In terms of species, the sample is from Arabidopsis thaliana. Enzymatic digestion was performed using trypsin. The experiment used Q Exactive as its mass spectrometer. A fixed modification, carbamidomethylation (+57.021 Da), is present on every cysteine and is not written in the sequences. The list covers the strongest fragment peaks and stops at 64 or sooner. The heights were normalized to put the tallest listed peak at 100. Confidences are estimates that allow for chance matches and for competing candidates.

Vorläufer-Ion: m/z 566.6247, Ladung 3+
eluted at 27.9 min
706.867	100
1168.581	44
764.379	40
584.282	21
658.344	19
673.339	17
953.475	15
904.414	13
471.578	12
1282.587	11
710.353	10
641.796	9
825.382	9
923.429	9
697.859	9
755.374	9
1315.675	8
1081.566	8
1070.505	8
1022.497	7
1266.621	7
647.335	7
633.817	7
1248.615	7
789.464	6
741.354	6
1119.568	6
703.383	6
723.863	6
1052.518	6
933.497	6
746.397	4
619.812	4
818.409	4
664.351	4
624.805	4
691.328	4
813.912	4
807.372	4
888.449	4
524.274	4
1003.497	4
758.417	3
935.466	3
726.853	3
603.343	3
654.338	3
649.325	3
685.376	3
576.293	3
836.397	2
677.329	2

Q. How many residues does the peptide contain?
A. A total of 14 residues.

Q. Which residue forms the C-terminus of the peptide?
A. Lysine, symbol K.

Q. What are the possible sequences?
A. AVDPFSKKDWYDVK, 0.99

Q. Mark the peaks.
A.
- 706.87: y11^2+
- 764.38: y12^2+
- 658.34: y10^2+
- 953.48: y7
- 471.58: y11^3+
- 710.35: y5
- 825.38: y6
- 697.86: y11-H2O^2+
- 755.37: y12-H2O^2+
- 1315.68: y10
- 1081.57: y8
- 703.38: int. PFSKKD
- 813.91: y13^2+
- 807.37: y6-H2O
- 524.27: y4
- 935.47: y7-H2O
- 726.85: b12^2+
- 576.29: y9-NH3^2+